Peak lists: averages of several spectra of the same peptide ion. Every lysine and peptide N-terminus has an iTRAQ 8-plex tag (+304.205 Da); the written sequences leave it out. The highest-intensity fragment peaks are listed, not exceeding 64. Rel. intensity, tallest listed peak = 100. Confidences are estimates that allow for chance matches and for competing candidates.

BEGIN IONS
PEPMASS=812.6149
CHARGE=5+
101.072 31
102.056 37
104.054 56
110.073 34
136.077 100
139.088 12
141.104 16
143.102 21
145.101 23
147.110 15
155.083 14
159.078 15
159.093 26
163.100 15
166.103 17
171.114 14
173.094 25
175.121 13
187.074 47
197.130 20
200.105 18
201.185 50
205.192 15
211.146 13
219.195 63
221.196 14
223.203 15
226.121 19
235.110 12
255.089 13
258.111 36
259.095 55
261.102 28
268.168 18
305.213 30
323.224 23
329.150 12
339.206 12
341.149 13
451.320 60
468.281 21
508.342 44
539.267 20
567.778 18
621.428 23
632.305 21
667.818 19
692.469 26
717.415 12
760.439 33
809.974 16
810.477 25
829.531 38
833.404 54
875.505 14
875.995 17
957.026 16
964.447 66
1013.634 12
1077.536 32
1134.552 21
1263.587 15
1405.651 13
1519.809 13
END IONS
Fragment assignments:
mz,ion
451.320,y1
508.342,y2
621.428,y3
692.469,y4
829.531,y5
1013.634,y7
760.439,y11^2+
809.974,y12^2+
875.505,y13^2+
957.026,y14^2+
468.281,b1
833.404,b4
964.447,b5
1077.536,b6
1134.552,b7
1263.587,b8
1405.651,b10
145.101,internal-TA-CO
155.083,internal-TA-H2O
159.078,internal-GE-CO
171.114,internal-LG
173.094,internal-TA
187.074,internal-GE
200.105,internal-AQ
235.110,internal-AY
258.111,internal-GEA
329.150,internal-GEAA
101.072,imm(Q)
102.056,imm(E)
104.054,imm(M)
110.073,imm(H)
136.077,imm(Y)
305.213,tag ion
810.477,y12^2+ iso1
875.995,y13^2+ iso1
Best candidate: YSYDMLGEAALTAADAQAYMVSYQQAIHAIGK
Posterior probability: 0.99
Alternative assignments: none in contention
Mods: only the fixed ones
Formula: C167[13C]14H280N44[15N]2O55S2
Monoisotopic mass: 4058.0379 Da
Source protein: Bifunctional protein PutA (putA, P09546)
Position in protein: 282-313
Protein's organism: Escherichia coli
Residues the ladder does not order: S2-D4, L11-A18, S22-Q25, A26-I27

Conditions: The biological material was derived from Escherichia coli. Acquired with HCD fragmentation.